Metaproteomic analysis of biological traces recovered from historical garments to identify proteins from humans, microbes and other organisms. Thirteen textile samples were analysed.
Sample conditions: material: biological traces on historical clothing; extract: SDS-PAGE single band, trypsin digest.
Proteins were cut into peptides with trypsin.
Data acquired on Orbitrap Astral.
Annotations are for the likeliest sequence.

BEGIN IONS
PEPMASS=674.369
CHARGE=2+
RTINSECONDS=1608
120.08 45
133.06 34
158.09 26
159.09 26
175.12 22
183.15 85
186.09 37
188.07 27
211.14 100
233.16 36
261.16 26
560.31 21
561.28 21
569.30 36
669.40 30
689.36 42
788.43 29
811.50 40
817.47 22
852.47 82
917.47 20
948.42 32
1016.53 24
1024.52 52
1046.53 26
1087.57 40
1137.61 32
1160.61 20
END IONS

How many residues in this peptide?
12 residues.

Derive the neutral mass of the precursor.
Subtract 1.00728 from the m/z and multiply the result by 2: 1346.723 Da.

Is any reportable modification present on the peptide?
None to report.

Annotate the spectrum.
y1 175.12
y6 689.36
y9 1016.53
y10 1087.57
b2 261.16
b5 560.31
b7 788.43
y1-NH3 158.09
a2 233.16
imm(F) 120.08

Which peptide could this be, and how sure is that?
FLADLVEGTQVR [confident]